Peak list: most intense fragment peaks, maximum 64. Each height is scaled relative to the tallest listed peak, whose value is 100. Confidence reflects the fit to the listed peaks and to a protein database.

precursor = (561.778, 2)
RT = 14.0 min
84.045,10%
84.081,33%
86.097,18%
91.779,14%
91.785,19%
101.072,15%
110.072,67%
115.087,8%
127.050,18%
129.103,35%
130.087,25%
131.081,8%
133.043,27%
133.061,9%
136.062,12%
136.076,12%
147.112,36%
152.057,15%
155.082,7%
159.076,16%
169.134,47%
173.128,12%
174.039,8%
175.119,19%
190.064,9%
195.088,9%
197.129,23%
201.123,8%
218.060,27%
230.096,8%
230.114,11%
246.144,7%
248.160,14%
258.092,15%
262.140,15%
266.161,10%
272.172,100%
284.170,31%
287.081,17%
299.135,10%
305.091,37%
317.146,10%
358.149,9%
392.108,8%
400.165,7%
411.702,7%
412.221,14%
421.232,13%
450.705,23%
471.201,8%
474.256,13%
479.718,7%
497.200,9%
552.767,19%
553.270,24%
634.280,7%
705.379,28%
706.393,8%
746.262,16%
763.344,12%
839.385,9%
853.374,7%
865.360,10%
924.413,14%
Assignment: C(cam)GSLGNIHHK, 99%
Mods: carbamidomethylation on C1
Formula: C46H75N17O14S
Theoretical neutral mass: 1121.5400 Da
Share of listed intensity explained: 43%
Bond coverage: 6 of 9
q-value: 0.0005
Observed mass: 1121.541 Da
Order taken from the database: C1-G2, G5-I7
Fragment assignments: immonium H 110.07 | b3 305.09 | y1 147.11 | y1-H2O 129.10 | immonium K-NH3 84.08 | y2 284.17 | y6 705.38 | b2 218.06 | a1 133.04 | y1-NH3 130.09 | p-NH3++ 553.27 | p-H2O++ 552.77 | immonium L/I 86.10 | b3-H2O 287.08 | y3 421.23 | y2-H2O 266.16 | a2 190.06 | b8 839.39 | b4-H2O 400.17 | b9-H2O++ 479.72

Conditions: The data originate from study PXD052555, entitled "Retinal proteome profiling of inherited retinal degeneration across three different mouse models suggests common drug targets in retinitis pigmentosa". Material from Mus musculus was analysed. Sample conditions: material: retina; genotype: Pde6b rd10 homozygous; health: retinitis pigmentosa model; time: postnatal day 38; setting: dark rearing to postnatal day 28, then cyclic light rearing for 9 days; sex: female. Protease: trypsin. How were the spectra acquired? On Q Exactive, using HCD.